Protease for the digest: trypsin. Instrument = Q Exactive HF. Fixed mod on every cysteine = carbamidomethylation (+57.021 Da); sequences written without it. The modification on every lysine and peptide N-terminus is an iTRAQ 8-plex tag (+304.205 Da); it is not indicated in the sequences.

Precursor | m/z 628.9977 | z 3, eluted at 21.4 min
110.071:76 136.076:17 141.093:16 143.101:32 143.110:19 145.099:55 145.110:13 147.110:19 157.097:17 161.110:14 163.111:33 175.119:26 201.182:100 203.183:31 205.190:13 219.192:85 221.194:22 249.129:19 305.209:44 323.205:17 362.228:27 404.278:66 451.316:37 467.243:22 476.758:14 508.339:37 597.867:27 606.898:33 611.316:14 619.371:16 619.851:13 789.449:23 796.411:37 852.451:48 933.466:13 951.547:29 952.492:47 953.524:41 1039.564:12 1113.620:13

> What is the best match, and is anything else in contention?
TEFNHYGSHGK [secure, 99%]

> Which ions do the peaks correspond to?
ion	m/z
y1	451.316
y2	508.339
y3²⁺	323.205
y5	789.449
y6²⁺	476.758
b4	796.411
b5	933.466
b5²⁺	467.243
imm. H	110.071
imm. Y	136.076
whole tag	305.209

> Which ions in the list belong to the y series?
y1, y2, y3, y5 and y6.

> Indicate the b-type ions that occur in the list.
b4 and b5.

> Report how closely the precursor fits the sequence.
The calculated value is m/z 628.9986, and the resulting error is -1.4 ppm.

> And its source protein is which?
Hemocyanin subunit L2 (C7M84_018727, A0A3R7NPL9), residues 624 to 634 (not unique: other genes encoding it, 7).